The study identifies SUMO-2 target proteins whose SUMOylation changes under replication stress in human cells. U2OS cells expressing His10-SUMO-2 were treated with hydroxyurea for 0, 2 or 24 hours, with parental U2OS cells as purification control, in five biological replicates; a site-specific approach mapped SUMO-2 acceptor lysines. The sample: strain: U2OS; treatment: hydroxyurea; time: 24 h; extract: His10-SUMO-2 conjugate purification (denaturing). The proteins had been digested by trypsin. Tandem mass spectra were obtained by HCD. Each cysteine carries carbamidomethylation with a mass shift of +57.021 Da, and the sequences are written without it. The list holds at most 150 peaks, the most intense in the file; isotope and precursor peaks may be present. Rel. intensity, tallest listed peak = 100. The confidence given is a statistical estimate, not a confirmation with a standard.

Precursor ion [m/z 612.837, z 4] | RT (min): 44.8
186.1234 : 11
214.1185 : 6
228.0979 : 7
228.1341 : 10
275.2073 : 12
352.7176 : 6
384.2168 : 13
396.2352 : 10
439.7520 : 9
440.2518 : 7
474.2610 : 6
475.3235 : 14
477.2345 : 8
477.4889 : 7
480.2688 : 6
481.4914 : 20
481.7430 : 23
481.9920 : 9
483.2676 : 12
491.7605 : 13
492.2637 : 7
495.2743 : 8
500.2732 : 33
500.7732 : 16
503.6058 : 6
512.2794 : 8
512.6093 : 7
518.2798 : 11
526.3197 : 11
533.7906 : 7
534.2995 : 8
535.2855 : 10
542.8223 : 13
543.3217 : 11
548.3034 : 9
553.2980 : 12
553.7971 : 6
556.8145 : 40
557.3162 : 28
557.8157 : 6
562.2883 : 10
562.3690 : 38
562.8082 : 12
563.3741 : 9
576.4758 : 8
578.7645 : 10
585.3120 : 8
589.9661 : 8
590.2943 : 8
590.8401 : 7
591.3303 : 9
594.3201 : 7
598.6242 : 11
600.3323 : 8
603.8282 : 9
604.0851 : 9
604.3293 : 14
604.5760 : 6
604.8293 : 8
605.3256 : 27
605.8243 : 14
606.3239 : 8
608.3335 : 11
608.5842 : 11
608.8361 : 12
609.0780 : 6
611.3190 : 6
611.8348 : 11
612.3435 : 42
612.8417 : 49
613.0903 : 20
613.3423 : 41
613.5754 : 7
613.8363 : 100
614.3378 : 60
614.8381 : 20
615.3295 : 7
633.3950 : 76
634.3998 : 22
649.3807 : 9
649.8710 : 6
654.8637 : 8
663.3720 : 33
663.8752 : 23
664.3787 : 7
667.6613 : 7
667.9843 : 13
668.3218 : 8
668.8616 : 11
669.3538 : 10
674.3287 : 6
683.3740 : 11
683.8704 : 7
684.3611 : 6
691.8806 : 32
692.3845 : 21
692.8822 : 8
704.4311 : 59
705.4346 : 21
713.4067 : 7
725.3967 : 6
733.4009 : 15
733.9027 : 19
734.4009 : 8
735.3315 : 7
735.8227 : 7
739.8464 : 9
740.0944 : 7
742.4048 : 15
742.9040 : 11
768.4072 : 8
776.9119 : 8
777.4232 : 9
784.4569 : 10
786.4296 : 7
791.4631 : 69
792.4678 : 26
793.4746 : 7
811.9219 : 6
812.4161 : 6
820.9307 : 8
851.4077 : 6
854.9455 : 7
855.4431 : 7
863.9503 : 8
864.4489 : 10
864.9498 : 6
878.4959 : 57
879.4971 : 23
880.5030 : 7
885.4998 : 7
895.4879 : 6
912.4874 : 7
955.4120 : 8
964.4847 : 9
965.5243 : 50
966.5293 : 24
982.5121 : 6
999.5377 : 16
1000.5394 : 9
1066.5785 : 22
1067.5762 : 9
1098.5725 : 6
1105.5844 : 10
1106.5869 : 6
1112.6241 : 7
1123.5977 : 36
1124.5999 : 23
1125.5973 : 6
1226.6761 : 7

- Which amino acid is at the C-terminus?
  Lysine, i.e. K.

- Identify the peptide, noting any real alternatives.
  - KWRELATNLNVGTSSSAASSLKK - 0.99

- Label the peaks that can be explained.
  m/z 633.3950: y6
m/z 791.4631: y8
m/z 704.4311: y7
m/z 878.4959: y9
m/z 965.5243: y10
m/z 556.8145: b9(2+)
m/z 1123.5977: y12
m/z 500.2732: b8(2+)
m/z 663.3720: b11(2+)
m/z 691.8806: b12(2+)
m/z 557.3162: b9(2+) M+1
m/z 605.3256: b10-17(2+)
m/z 792.4678: y8 M+1
m/z 966.5293: y10 M+1
m/z 879.4971: y9 M+1
m/z 1124.5999: y12 M+1
m/z 663.8752: b11(2+) M+1
m/z 1066.5785: y11
m/z 634.3998: y6 M+1
m/z 705.4346: y7 M+1
m/z 692.3845: b12(2+) M+1
m/z 733.9027: b13-18(2+) M+1
m/z 999.5377: b8
m/z 500.7732: b8(2+) M+1
m/z 742.4048: b13(2+)
m/z 733.4009: b13-18(2+)
m/z 605.8243: b10-17(2+) M+1
m/z 475.3235: y4
m/z 491.7605: b8-17(2+)
m/z 384.2168: b6-17(2+)
m/z 608.8361: parent-17(4+) M+1
m/z 275.2073: y2
m/z 483.2676: y10(2+)
m/z 553.2980: b15(3+)
m/z 608.5842: parent-17(4+)
m/z 668.8616: y14(2+)
m/z 186.1234: NV-28 internal
m/z 742.9040: b13(2+) M+1
m/z 608.3335: parent-18(4+)
m/z 683.3740: b12-17(2+)
m/z 864.4489: b16-17(2+)
m/z 228.1341: NL internal
m/z 784.4569: b6
m/z 1105.5844: y12-18
m/z 396.2352: y8(2+)
m/z 1000.5394: b8 M+1
m/z 439.7520: y9(2+)
m/z 1067.5762: y11 M+1
m/z 548.3034: b9-17(2+)
m/z 606.3239: b10-17(2+) M+2
m/z 776.9119: b14-18(2+)
m/z 600.3323: b4
m/z 692.8822: b12(2+) M+2
m/z 734.4009: b13-18(2+) M+2
m/z 820.9307: b15-17(2+)
m/z 585.3120: WREL internal
m/z 863.9503: b16-18(2+)
m/z 654.8637: b11-17(2+)
m/z 495.2743: b13(3+)
m/z 683.8704: b12-17(2+) M+1
m/z 533.7906: y11(2+)
m/z 1226.6761: b10
m/z 793.4746: y8 M+2
m/z 440.2518: y9(2+) M+1
m/z 664.3787: b11(2+) M+2
m/z 492.2637: b8-17(2+) M+1
m/z 713.4067: b5
m/z 885.4998: b7
m/z 880.5030: y9 M+2
m/z 1112.6241: b9
m/z 864.9498: b16-17(2+) M+1
m/z 1125.5973: y12 M+2
m/z 557.8157: b9(2+) M+2
m/z 214.1185: NV internal
m/z 725.3967: y15(2+)
m/z 352.7176: y7(2+)
m/z 474.2610: y10-18(2+)
m/z 1106.5869: y12-18 M+1
m/z 982.5121: b8-17

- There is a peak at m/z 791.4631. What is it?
  You are looking at y8 at m/z 791.4631, which corresponds to the last 8 residues (SAASSLKK), charge 1+.

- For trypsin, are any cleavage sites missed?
  Yes, 3: after K1, R3 and K22.